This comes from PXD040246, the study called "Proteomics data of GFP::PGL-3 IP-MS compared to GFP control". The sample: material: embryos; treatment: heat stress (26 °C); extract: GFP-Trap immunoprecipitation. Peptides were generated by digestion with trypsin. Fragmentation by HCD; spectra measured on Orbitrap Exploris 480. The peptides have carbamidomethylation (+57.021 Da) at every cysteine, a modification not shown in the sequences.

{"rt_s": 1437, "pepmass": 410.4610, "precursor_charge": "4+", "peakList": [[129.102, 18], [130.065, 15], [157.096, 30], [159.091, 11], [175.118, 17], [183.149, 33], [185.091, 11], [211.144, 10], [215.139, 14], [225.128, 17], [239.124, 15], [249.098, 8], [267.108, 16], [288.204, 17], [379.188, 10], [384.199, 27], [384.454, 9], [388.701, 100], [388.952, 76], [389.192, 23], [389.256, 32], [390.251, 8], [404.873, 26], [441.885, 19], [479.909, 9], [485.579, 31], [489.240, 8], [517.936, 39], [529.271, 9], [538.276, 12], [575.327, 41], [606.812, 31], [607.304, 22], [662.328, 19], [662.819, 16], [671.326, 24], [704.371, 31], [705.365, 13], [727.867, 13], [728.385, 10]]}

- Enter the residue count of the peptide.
  Residue count: 13.

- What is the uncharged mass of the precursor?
  Result 1637.815 Da; calc: (m/z − 1.00728) × 4.

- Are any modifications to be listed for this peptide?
  No reportable modification.

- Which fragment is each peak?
    175.118 y(1) +R
  288.204 y(2) +L
  389.256 y(3) +T
  575.327 y(4) +W
  704.371 y(5) +E
  538.276 y(8)++ +ENK
  606.812 y(9)++ +H
  404.873 y(9)+++
  671.326 y(10)++ +E
  727.867 y(11)++ +I
  485.579 y(11)+++
  517.936 y(12)+++ +P
  388.701 y(12)++++
  185.091 b(2) +SP
  529.271 y(8)-H2O++
  662.328 y(10)-H2O++
  662.819 y(10)-NH3++
  157.096 a(2)
  183.149 internal PI-CO
  211.144 internal PI
  215.139 internal TL
  249.098 internal EH-H2O
  267.108 internal EH
  159.091 imm(W)
  388.952 y(12)++++ M+1

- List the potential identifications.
  SPIEHENKEWTLR
Estimated confidence: 0.99
Other possibilities: nothing close